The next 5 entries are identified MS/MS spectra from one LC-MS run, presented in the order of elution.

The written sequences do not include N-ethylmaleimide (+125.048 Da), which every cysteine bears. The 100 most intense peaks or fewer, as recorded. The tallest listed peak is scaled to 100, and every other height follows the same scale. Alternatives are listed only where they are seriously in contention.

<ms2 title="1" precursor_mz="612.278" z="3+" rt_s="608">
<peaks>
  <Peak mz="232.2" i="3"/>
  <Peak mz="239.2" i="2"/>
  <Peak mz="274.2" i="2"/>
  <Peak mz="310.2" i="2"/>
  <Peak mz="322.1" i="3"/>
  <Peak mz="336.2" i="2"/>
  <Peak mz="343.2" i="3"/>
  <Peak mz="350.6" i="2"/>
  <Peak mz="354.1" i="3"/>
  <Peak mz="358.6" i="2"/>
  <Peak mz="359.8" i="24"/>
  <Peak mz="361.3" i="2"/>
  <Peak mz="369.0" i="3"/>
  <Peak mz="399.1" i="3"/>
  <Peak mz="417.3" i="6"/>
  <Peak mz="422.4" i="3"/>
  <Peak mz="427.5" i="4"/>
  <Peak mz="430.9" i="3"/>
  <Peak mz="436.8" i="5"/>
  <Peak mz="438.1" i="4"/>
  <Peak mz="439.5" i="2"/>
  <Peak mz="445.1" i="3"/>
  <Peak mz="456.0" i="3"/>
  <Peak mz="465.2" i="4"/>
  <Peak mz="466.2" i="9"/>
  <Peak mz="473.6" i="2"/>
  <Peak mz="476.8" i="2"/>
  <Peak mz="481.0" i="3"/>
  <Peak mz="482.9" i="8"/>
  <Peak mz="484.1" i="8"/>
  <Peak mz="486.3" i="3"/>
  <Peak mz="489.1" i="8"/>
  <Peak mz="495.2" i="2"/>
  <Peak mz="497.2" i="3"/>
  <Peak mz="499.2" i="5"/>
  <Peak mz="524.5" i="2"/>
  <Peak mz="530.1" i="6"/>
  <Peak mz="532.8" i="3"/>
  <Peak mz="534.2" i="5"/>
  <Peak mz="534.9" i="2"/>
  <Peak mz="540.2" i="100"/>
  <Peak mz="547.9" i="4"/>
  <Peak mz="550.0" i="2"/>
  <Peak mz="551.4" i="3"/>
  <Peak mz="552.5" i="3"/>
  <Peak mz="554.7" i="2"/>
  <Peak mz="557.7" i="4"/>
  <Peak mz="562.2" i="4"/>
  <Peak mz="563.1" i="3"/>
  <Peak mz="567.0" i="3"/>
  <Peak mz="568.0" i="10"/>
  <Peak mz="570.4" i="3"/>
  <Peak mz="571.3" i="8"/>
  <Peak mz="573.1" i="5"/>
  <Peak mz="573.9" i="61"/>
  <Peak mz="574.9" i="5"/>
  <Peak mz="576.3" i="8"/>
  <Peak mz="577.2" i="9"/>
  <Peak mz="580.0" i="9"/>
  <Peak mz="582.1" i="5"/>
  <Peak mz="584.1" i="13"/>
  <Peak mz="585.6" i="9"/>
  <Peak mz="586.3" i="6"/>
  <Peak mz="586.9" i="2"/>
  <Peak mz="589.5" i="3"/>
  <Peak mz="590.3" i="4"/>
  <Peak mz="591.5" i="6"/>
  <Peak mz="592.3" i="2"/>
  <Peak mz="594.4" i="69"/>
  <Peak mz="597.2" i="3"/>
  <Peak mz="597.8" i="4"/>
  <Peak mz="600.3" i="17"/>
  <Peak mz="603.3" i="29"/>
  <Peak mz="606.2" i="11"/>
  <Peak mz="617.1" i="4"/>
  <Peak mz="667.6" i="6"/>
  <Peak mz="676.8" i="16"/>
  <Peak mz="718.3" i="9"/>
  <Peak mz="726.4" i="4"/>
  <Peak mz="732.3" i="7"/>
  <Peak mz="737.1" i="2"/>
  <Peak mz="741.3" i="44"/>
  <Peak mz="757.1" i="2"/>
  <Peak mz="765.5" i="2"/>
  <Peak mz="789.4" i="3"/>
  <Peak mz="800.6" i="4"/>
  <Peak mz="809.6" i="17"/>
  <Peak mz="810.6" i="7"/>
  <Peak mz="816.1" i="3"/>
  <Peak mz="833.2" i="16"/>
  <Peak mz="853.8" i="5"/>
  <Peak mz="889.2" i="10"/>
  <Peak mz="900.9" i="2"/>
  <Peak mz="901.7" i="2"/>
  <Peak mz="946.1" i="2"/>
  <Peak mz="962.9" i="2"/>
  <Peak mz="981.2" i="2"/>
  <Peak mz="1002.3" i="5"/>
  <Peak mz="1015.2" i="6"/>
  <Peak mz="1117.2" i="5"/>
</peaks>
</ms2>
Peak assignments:
- y4+, 489.1
- y5+ +Q, 617.1
- y6+ +T, 718.3
- y7+ +D, 833.2
- y11++, 676.8
- y12++ +E, 741.3
- y13++ +H, 809.6
- y13+++, 540.2
- y14+++ +T, 573.9
- b4+, 482.9
- b7+ +ENY, 889.2
- b8+ +L, 1002.3
- b9+ +D, 1117.2
- y10-H2O++, 603.3
- y14-H2O+++, 568.0
- a5+, 584.1
- y3+ or y6++, 359.8
- prec-H2O+++, 606.2
ID: DTHEENYLDTQEGRK [0.99]
Monoisotopic mass: 1833.8129 Da
Intensity explained: 50%
Residues the ladder does not order: E5-Y7, E12-K15

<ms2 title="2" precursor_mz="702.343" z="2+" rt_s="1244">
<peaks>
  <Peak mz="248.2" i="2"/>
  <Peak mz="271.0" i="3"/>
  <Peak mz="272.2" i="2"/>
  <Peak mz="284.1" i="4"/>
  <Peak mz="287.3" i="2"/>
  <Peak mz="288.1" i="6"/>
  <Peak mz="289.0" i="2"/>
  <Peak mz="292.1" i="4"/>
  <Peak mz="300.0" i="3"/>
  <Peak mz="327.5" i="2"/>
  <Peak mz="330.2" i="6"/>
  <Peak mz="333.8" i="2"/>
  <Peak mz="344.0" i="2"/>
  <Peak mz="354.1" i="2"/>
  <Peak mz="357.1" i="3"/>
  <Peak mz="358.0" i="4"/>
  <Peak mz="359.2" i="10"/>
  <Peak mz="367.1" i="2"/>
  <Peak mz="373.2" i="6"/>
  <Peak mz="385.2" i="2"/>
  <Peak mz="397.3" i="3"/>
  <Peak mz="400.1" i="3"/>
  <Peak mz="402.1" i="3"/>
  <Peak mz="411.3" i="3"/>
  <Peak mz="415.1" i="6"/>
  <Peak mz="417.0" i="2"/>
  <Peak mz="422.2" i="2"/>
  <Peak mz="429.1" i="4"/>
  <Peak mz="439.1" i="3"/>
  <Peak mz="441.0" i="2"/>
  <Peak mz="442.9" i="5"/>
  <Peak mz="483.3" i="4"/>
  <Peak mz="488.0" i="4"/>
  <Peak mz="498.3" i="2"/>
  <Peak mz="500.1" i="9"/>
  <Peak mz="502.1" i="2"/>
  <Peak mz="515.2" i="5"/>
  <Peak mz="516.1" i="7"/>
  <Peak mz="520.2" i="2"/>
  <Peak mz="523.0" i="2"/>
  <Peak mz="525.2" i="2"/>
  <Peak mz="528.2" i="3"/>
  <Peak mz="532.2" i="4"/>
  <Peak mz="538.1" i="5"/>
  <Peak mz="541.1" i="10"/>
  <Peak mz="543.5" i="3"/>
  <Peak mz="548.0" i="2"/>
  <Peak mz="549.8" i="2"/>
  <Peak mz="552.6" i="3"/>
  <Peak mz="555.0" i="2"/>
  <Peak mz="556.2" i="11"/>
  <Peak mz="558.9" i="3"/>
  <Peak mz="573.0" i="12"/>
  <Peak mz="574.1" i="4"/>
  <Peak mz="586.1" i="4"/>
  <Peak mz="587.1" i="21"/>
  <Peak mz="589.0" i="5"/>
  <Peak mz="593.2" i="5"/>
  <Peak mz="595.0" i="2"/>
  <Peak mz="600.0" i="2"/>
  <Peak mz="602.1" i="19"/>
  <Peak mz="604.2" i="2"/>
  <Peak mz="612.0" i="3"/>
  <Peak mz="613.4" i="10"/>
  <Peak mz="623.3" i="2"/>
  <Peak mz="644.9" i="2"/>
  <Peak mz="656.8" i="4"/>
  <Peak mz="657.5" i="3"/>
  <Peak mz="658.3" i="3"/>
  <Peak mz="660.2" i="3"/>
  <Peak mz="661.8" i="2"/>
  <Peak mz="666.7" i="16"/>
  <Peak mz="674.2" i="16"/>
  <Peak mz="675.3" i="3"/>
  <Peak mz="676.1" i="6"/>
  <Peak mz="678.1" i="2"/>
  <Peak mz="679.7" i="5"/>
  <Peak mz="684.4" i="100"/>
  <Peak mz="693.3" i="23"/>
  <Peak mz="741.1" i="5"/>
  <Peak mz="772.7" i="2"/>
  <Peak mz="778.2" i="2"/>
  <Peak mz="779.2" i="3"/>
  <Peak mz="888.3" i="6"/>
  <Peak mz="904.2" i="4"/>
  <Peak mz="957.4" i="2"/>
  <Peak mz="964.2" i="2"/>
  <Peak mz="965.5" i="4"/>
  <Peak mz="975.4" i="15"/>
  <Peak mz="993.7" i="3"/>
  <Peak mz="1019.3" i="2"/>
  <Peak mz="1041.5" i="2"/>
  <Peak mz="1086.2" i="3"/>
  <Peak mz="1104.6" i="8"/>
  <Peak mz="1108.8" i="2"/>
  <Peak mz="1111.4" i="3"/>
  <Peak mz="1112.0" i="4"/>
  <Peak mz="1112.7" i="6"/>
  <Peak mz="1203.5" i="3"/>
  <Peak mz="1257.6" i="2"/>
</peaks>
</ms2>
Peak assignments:
- y2+ +TK, 248.2
- y3+ +H, 385.2
- y4+ +D, 500.1
- y5+ +L, 613.4
- y8+ +SFQ, 975.4
- y10+ +VE, 1203.5
- y10++, 602.1
- y11++ +E, 666.7
- b3+ +AEV, 300.0
- b4+ +E, 429.1
- b5+ +S, 516.1
- b9+, 1019.3
- y8-H2O+, 957.4
- b5-H2O+, 498.3
- prec-H2O++, 693.3
ID: AEVESFQLDHTK [0.99]
Monoisotopic mass: 1402.6729 Da
Intensity explained: 22%
Residues the ladder does not order: F6-Q7, T11-K12

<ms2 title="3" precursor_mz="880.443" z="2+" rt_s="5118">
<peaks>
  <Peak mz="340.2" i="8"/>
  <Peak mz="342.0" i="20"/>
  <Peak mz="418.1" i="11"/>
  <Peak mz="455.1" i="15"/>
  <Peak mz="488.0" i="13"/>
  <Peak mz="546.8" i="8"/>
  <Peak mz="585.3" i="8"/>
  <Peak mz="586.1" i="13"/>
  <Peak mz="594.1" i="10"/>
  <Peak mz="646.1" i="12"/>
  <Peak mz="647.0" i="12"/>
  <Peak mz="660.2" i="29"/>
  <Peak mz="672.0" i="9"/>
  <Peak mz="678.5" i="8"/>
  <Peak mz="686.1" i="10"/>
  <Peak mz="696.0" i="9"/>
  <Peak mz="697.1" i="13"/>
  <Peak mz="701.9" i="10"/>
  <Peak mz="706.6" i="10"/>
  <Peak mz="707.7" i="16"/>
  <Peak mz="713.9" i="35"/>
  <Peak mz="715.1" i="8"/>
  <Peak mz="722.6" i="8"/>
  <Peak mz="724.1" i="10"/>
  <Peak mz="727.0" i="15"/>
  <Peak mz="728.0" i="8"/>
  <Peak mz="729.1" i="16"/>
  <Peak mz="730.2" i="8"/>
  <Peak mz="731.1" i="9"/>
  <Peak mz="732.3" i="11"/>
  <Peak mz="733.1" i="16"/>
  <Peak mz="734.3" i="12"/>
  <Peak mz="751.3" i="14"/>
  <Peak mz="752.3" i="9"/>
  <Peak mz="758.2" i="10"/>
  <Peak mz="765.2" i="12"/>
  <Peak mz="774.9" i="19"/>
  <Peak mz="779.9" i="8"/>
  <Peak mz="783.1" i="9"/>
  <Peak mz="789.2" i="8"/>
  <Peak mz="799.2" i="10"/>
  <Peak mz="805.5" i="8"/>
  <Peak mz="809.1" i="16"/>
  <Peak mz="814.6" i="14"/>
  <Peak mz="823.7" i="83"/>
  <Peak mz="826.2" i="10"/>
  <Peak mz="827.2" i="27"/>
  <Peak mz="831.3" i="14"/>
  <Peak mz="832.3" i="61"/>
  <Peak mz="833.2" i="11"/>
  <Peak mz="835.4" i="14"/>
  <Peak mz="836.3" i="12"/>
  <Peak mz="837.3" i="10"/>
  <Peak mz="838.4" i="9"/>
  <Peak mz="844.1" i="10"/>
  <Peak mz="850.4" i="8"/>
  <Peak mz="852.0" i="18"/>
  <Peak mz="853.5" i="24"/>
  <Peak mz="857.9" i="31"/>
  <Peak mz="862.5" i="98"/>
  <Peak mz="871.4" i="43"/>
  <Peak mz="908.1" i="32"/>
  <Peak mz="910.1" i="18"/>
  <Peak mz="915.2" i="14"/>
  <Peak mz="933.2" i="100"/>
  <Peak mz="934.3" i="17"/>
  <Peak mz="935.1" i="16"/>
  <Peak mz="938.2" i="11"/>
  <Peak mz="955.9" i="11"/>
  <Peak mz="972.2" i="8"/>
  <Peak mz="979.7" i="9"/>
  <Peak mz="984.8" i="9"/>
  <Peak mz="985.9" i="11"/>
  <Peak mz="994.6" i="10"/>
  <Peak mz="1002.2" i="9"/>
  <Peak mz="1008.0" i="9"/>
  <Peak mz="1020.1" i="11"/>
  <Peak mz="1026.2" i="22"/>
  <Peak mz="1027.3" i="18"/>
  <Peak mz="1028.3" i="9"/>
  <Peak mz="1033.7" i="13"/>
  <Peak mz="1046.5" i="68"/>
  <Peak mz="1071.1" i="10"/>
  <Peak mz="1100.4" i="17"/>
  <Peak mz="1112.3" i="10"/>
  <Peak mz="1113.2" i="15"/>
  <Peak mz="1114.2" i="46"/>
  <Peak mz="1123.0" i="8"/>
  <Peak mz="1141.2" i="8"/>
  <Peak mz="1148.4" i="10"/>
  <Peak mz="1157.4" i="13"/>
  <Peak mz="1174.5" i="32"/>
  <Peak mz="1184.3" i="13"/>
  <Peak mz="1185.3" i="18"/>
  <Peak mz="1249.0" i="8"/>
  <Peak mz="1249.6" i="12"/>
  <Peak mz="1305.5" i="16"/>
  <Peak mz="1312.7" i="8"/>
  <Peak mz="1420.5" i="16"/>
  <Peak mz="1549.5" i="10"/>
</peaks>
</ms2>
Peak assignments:
- y4+, 418.1
- y6+ +LE, 660.2
- y8+ +GD, 832.3
- y9+ +T, 933.2
- y10+ +I, 1046.5
- y11+ +Q, 1174.5
- y12+ +M, 1305.5
- y13+ +D, 1420.5
- y14+ +E, 1549.5
- y15++ +P, 823.7
- b3+ +LPE, 340.2
- b4+ +D, 455.1
- b5+ +M, 586.1
- b6+ +Q, 713.9
- b7+ +I, 827.2
- b10+ +TGD, 1100.4
- y7-NH3+, 758.2
- b6-H2O+, 696.0
- b6-NH3+, 697.1
- b7-H2O+, 809.1
- a6+, 686.1
- a7+, 799.2
- prec-H2O++, 871.4
- b6+ isotope, 715.1
- y8+ isotope, 833.2
- y9+ isotope, 934.3
ID: LPEDMQITGDLEGTIK [0.99]
Monoisotopic mass: 1758.8710 Da
Intensity explained: 40%
Residues the ladder does not order: G9-D10, L11-E12, G13-K16

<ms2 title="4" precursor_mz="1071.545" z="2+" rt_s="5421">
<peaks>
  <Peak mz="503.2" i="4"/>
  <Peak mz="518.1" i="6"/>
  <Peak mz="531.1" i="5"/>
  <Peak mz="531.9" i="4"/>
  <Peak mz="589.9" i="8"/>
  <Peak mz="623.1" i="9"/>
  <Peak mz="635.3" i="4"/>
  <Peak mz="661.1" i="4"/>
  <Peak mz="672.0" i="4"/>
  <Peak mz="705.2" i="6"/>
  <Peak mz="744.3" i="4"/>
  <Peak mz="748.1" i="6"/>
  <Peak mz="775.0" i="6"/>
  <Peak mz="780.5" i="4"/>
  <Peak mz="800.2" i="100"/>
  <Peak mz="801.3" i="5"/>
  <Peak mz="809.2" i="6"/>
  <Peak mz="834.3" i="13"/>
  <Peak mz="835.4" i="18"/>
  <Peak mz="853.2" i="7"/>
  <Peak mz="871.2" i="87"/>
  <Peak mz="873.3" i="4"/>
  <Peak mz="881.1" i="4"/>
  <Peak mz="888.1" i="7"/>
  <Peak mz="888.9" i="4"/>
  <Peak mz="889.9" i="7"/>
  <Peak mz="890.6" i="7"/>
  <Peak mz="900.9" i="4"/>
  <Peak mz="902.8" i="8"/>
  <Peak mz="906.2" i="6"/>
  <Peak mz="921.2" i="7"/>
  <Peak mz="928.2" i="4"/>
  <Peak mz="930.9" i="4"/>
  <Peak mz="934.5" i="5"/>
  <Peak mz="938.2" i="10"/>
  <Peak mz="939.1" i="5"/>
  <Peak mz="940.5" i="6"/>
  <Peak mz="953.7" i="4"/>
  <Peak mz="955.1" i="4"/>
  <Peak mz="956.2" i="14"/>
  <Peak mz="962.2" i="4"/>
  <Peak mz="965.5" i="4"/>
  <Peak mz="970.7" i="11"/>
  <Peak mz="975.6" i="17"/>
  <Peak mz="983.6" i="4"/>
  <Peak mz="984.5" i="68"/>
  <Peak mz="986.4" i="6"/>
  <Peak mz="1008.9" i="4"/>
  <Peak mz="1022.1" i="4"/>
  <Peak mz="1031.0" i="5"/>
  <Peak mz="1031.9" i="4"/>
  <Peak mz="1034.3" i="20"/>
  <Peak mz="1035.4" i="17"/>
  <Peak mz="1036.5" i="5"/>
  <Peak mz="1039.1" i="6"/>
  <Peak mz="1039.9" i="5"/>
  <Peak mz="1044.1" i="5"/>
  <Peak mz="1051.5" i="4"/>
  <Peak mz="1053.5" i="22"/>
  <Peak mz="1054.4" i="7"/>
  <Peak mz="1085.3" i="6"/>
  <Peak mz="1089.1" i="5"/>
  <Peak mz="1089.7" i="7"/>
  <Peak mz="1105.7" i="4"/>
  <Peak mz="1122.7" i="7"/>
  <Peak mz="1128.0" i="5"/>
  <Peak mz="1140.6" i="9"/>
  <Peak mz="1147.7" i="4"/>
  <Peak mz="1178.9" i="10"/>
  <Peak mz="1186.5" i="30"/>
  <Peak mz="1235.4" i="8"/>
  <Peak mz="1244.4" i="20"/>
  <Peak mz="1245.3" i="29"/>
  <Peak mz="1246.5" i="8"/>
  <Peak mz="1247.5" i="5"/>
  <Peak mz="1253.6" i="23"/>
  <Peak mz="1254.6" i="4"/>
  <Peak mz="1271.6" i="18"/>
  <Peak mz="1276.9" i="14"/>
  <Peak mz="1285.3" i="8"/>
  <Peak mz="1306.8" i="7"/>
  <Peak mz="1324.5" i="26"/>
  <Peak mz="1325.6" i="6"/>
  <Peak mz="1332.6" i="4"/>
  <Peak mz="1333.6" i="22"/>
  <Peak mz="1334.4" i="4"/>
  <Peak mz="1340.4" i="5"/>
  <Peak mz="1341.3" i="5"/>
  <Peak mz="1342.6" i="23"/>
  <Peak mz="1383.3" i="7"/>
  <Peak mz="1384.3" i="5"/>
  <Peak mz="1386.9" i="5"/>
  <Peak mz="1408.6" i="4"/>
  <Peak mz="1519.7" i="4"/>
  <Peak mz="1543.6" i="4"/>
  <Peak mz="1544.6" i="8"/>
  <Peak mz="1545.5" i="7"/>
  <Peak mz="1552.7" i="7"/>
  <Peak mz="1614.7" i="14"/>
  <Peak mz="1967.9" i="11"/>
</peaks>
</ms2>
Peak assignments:
- y4+, 503.2
- y7+ +PLS, 800.2
- y8+ +A, 871.2
- y9+ +L, 984.5
- y11+ +TT, 1186.5
- y14+ +CTV, 1614.7
- b8+, 956.2
- b11+ +TTL, 1271.6
- b12+ +A, 1342.6
- b14+ +PL, 1552.7
- b18+, 1967.9
- b8-H2O+, 938.2
- b11-H2O+, 1253.6
- b12-H2O+, 1324.5
- y7+ isotope, 801.3
- b8-H2O+ isotope, 939.1
ID: GQTQICTVTTLAPLSEAQR [0.99]
Monoisotopic mass: 2141.0787 Da
Intensity explained: 43%
Residues the ladder does not order: G1-I5, C6-V8, P13-L14, E16-Q18

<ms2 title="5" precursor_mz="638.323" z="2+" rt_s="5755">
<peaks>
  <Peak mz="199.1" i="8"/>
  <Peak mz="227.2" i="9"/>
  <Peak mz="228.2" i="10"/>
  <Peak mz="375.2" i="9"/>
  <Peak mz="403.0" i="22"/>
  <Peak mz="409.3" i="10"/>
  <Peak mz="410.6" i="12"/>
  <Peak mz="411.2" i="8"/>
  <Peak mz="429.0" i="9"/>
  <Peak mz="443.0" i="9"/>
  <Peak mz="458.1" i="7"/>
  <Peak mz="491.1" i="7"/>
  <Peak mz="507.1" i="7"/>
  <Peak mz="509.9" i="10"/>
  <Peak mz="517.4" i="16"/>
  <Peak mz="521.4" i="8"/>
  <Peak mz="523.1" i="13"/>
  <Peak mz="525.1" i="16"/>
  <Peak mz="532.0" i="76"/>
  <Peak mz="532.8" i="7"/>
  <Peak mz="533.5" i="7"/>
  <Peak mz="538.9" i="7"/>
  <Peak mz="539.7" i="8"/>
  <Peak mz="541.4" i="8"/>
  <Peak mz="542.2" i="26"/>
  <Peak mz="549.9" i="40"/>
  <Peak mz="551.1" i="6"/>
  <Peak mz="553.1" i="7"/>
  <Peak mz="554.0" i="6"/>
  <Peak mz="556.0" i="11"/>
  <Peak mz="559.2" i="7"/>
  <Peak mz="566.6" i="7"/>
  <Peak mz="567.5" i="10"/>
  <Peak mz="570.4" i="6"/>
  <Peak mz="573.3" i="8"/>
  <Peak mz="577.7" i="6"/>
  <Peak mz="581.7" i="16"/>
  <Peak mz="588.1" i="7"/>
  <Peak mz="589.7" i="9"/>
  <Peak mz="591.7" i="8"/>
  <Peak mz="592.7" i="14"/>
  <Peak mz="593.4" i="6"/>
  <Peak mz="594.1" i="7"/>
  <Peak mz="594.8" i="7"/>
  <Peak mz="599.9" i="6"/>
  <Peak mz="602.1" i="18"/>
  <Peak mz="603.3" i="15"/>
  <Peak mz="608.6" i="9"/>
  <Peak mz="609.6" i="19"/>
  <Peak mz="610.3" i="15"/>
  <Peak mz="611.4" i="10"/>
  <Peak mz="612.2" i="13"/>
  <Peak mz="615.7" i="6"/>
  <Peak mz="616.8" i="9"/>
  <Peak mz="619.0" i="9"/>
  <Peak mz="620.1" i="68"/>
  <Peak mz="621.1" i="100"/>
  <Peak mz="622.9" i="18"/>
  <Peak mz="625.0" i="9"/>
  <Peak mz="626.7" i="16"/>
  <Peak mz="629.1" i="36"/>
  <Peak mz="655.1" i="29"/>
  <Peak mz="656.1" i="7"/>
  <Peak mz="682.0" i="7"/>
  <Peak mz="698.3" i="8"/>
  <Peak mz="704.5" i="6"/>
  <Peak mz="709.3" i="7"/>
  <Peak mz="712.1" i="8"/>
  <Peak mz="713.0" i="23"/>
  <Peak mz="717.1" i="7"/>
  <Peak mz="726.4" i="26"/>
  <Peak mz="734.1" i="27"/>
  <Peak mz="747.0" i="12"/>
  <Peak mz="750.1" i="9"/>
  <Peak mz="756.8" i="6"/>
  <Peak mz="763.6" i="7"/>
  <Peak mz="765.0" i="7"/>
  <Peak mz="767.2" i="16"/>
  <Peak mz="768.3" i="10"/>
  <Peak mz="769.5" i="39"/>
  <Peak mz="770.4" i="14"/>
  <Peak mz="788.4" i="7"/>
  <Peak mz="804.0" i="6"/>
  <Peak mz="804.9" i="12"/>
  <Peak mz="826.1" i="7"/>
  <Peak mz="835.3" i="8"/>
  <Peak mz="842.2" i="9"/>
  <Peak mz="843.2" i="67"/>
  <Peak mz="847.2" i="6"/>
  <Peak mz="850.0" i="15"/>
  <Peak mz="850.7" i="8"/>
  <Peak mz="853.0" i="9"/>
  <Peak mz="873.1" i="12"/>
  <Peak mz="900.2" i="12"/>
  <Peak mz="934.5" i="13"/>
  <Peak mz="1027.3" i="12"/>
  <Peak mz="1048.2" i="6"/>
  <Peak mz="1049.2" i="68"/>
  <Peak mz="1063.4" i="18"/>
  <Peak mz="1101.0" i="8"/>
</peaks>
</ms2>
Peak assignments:
- y2+ +CR, 403.0
- y3+ +F, 549.9
- y4+ +A, 621.1
- y5+ +L, 734.1
- y8+ +DEA, 1049.2
- y9++ +L, 581.7
- b5+, 542.2
- b6+ +L, 655.1
- b7+ +A, 726.4
- b8+ +F, 873.1
- y3-H2O+, 532.0
- y5-NH3+, 717.1
- a2+, 199.1
- a4+, 443.0
- a7+, 698.3
- prec-H2O++, 629.1
- y3+ isotope, 551.1
- b6+ isotope, 656.1
ID: LLDEALAFCR [0.99]
Monoisotopic mass: 1274.6329 Da
Intensity explained: 36%
Residues the ladder does not order: D3-A5, C9-R10

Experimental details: Digest: trypsin. Fragmentation by CID; spectra measured on Orbitrap Fusion Lumos. MS2 resolution: low (0.5 m/z tolerance).